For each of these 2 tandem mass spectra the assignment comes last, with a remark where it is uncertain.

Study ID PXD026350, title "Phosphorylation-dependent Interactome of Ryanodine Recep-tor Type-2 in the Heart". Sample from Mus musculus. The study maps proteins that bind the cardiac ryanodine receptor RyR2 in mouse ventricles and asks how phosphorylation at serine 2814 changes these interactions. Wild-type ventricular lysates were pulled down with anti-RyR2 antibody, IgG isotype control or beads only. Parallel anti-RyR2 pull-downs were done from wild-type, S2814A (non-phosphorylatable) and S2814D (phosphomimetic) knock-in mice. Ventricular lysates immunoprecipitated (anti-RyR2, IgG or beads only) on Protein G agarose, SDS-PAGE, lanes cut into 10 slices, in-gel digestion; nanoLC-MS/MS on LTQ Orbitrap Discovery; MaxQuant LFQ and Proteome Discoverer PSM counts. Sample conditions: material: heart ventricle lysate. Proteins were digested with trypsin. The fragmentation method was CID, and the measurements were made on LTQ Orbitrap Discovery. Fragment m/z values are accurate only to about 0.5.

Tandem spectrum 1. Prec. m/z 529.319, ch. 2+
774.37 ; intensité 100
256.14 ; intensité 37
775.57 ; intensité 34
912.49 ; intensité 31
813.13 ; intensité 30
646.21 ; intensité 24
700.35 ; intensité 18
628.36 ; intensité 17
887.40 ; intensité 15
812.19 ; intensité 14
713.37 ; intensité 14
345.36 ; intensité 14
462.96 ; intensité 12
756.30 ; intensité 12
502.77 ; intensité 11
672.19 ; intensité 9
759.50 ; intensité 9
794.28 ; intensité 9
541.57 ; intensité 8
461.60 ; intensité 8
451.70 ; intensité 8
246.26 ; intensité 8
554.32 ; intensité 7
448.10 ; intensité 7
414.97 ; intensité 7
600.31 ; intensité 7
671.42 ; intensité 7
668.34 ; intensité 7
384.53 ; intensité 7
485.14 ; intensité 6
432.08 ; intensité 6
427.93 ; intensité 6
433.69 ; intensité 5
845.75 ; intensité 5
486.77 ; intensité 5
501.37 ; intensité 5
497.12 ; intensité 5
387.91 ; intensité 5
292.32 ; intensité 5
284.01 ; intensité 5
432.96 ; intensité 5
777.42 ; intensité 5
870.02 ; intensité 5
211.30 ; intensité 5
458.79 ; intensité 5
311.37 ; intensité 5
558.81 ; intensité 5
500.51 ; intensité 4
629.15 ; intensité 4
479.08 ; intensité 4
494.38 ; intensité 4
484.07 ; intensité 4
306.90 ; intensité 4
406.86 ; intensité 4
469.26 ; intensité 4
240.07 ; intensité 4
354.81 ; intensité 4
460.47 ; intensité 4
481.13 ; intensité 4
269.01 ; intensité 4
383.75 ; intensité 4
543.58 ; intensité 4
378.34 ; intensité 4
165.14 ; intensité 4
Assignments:
* 246.26 = y2
* 256.14 = a2
* 284.01 = b2
* 345.36 = y3
* 628.36 = y6-H2O
* 646.21 = y6
* 713.37 = b6
* 756.30 = y7-H2O
* 774.37 = y7
* 775.57 = y7 isotope
* 794.28 = b7-H2O
* 812.19 = b7
* 887.40 = y8
Interpretation: (cam)-LIKEGDVVK
Match probability: 0.85
Bond coverage: 5 of 8

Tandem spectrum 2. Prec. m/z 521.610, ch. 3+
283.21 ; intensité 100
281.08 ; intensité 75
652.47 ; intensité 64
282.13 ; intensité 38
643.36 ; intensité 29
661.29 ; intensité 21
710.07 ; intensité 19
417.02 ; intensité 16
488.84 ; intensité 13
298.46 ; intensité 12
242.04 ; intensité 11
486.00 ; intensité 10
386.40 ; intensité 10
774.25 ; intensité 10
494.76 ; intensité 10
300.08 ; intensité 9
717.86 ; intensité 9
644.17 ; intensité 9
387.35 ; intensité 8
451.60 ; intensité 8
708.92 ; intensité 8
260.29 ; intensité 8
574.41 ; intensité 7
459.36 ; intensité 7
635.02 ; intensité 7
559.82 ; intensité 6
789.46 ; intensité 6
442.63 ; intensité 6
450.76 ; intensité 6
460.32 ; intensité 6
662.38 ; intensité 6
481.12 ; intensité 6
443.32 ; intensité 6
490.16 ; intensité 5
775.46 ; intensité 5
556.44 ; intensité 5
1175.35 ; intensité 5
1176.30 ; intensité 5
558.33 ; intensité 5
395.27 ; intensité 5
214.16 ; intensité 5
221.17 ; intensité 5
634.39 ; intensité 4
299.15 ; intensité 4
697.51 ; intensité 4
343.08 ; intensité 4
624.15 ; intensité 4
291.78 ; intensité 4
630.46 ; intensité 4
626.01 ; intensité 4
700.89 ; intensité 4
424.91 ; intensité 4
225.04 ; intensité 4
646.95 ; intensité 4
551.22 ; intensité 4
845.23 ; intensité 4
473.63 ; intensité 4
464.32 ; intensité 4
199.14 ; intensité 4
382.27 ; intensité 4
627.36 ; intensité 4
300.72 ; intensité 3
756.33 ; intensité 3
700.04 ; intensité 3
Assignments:
* 242.04 = b2-H2O
* 299.15 = b3-H2O
* 386.40 = y7-H2O^2+
* 395.27 = y7^2+
* 451.60 = b8^2+ or y8-NH3^2+
* 459.36 = y4
* 556.44 = y5-H2O
* 558.33 = b5
* 559.82 = y10^2+
* 574.41 = y5
* 624.15 = y11^2+
* 627.36 = b6-H2O
* 652.47 = y12^2+ or b12^2+
* 661.29 = y6
* 662.38 = y6 isotope
* 708.92 = b13^2+
* 710.07 = y13^2+
* 774.25 = b7
* 789.46 = y7
Interpretation: (cam)-SDGKISEQSDAKLK
Match probability: 0.80